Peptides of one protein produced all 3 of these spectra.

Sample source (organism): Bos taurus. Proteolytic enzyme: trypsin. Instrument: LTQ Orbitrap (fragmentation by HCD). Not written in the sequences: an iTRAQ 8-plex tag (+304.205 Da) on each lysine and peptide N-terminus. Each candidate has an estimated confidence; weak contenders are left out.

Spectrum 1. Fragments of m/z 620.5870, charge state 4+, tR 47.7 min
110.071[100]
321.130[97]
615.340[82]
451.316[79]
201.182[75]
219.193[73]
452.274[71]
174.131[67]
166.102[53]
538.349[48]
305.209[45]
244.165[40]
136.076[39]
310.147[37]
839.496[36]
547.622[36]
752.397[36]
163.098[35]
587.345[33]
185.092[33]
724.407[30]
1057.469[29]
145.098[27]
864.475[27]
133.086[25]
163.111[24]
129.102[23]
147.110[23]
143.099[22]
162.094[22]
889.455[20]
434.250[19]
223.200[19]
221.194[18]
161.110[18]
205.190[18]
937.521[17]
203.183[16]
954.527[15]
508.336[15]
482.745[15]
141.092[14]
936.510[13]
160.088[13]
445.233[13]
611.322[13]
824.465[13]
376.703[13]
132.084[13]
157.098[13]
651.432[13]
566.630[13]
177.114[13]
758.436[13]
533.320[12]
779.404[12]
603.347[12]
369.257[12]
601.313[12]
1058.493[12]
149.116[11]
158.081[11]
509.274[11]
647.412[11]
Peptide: FYHPDKEDGMLSK
Confidence: high
Alternatives: none in contention
Peak identities: 110.071 Imm-H, 615.340 b2, 451.316 y1, 452.274 b1, 538.349 y2, 305.209 intact tag, 136.076 Imm-Y, 839.496 y5, 547.622 b8 3+, 752.397 b3, 587.345 a2, 724.407 a3, 864.475 y10 2+, 889.455 int PDKED, 954.527 y6, 482.745 b5 2+, 936.510 y6-H2O, 376.703 b3 2+, 651.432 y3, 566.630 b9 3+, 758.436 y8 2+, 509.274 b7 3+

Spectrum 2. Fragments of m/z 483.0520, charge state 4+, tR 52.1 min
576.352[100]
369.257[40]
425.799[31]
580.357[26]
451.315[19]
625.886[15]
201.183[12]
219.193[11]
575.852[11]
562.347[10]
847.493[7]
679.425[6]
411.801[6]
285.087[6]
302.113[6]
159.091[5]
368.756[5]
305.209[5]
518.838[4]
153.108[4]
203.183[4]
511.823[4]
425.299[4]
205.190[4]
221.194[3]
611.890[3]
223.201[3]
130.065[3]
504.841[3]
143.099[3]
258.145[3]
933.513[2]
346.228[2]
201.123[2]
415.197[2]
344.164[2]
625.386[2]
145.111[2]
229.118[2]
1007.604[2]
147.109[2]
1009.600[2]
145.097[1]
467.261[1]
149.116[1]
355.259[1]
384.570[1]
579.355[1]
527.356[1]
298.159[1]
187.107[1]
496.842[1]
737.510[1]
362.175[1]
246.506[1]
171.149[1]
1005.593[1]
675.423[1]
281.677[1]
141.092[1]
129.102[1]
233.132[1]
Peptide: KIWDVVEK
Confidence: high
Alternatives: none in contention
Peak identities: 576.352 b4 2+, 369.257 b1 2+, 425.799 b2 2+, 580.357 y2, 451.315 y1, 625.886 b5 2+, 562.347 y2-H2O, 679.425 y3, 302.113 int WD, 159.091 Imm-W, 305.209 intact tag, 518.838 b3 2+, 201.123 int VE-CO, 415.197 int IWD, 229.118 int VE, 737.510 b1, 675.423 b6 2+, 281.677 y2-H2O 2+

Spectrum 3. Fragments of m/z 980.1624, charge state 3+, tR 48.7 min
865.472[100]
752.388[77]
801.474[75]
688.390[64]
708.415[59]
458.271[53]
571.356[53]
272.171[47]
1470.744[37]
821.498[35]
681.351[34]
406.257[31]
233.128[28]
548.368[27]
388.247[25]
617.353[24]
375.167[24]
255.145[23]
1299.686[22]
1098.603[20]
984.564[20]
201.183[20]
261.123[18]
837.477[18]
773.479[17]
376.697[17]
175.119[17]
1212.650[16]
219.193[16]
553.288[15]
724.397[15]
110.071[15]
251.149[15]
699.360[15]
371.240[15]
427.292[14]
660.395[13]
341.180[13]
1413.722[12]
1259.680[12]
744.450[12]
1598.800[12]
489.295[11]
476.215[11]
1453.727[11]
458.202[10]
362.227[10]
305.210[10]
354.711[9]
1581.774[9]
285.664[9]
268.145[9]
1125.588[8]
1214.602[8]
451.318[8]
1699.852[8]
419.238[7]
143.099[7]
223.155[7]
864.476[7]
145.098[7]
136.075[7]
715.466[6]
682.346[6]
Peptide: TM(ox)QALPYNTQGNSNNYLHLSVPR
Confidence: high
Alternatives: none in contention
Peak identities: 865.472 b5, 752.388 b4, 801.474 b5-CH4SO, 688.390 b4-CH4SO, 708.415 y6, 458.271 y4, 571.356 y5, 272.171 y2, 1470.744 y13, 821.498 y7, 681.351 b3, 406.257 b1, 233.128 int PY-CO, 617.353 b3-CH4SO, 375.167 int PYN, 255.145 y2-NH3, 1299.686 y11, 1098.603 y9, 984.564 y8, 261.123 int PY, 837.477 a5, 175.119 y1, 1212.650 y10, 553.288 b2, 724.397 a4, 110.071 Imm-H, 251.149 int LH, 371.240 y3, 1413.722 y12, 1598.800 y14, 489.295 b2-CH4SO, 476.215 int PYNT, 1453.727 y13-NH3, 305.210 intact tag, 354.711 y6 2+, 1581.774 y14-NH3, 1125.588 b7, 1699.852 y15, 223.155 int LH-CO, 136.075 Imm-Y

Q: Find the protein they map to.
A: Complement C3 (C3, Q2UVX4).